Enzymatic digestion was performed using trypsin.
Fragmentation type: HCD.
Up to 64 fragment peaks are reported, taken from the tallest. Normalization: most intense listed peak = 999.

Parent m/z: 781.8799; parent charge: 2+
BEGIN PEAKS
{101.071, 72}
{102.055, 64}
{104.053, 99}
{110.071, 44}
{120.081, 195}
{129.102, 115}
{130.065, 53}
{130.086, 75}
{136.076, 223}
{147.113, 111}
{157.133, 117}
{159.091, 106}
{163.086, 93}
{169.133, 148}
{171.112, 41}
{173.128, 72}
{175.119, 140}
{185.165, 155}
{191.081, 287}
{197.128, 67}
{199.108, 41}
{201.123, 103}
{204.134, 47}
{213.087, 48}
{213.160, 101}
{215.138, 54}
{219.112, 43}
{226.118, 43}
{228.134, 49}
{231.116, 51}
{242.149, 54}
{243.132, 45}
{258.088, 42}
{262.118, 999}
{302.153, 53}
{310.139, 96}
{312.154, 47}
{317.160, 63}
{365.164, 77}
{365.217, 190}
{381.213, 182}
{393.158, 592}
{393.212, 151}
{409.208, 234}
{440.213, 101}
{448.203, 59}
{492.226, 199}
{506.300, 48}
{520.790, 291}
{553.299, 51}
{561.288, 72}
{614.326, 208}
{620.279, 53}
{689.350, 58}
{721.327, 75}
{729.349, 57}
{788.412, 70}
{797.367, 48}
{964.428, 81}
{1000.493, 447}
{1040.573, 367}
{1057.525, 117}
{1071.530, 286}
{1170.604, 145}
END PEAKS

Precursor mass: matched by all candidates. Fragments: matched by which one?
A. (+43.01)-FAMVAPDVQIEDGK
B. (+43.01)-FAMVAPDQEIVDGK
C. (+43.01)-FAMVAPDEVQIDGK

A fits best. Count of matched b and y ions: 13 for A, 10 for B and 10 for C.

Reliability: 0.99
Ion assignments: 101.071: Imm-Q; 102.055: Imm-E; 104.053: Imm-M; 120.081: Imm-F; 129.102: y1-H2O; 130.086: y1-NH3; 147.113: y1; 163.086: a1; 171.112: internal VA; 191.081: b1; 204.134: y2; 213.087: internal PD; 215.138: internal IE-CO; 228.134: internal VQ; 231.116: internal MV; 242.149: internal QI; 243.132: internal IE; 262.118: b2; 302.153: internal AMV; 312.154: internal PDV; 365.164: a3; 393.158: b3; 440.213: internal PDVQ; 448.203: y4; 492.226: b4; 553.299: internal PDVQI; 561.288: y5; 689.350: y6; 788.412: y7; 1000.493: y9; 1071.530: y10; 1170.604: y11